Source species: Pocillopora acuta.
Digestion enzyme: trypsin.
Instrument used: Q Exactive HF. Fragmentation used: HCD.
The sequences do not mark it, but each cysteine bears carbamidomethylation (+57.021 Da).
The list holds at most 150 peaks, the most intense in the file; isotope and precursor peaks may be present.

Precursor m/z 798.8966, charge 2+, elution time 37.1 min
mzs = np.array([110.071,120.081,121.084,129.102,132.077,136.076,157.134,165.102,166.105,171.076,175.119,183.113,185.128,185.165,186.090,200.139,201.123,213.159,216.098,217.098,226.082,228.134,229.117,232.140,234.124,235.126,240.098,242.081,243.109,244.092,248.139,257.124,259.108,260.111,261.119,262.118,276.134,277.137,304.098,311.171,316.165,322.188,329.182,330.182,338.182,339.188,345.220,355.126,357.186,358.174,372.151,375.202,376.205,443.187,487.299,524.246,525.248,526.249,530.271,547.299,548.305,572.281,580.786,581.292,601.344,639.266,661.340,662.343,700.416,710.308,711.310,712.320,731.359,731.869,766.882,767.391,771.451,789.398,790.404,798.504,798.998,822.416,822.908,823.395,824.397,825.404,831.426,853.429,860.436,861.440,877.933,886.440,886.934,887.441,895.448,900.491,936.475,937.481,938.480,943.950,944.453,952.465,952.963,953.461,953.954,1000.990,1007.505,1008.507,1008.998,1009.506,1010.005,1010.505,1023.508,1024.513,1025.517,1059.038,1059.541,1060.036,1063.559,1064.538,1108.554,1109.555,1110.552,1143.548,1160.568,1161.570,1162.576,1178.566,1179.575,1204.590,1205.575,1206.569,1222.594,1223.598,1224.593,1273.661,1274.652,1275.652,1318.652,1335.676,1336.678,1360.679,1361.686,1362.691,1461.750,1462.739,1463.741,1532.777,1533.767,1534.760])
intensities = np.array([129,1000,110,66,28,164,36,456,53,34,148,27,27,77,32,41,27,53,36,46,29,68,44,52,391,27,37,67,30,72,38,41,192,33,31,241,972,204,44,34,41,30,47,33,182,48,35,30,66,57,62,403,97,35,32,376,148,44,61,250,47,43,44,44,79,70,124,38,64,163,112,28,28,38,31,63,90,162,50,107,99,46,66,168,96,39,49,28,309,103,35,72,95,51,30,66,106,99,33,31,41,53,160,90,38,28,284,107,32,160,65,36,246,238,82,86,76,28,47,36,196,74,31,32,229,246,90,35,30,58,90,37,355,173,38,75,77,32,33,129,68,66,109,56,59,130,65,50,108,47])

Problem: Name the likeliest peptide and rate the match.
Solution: {"NFLNTFAQNPQFR": "99%"}

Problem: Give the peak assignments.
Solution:
mz,ion
120.081,imm F
121.084,imm F isotope
175.119,y1
234.124,a2
235.126,a2 isotope
262.118,b2
311.171,internal LNT-18
322.188,y2
329.182,internal LNT
358.174,b3-17
375.202,b3
376.205,b3 isotope
530.271,y4-17
547.299,y4
548.305,y4 isotope
572.281,b5-18
661.340,y5
662.343,y5 isotope
789.398,y6
790.404,y6 isotope
860.436,y7
861.440,y7 isotope
1007.505,y8
1008.507,y8 isotope
1108.554,y9
1109.555,y9 isotope
1110.552,y9 2nd isotope
1204.590,y10-18
1205.575,y10-17
1206.569,y10-17 isotope
1222.594,y10
1223.598,y10 isotope
1224.593,y10 2nd isotope
1318.652,y11-17
1335.676,y11
1336.678,y11 isotope
Apparently also in the isolation window: FQVIDQQATSLHSLIADGEYR, charge 3, m/z 797.74; its peaks: b2 276.134, y2 338.182, y4 524.246, y6 710.308, y7 823.395, y8 936.475, y9 1023.508, y10 1160.568, y12 1360.679, y14 1532.777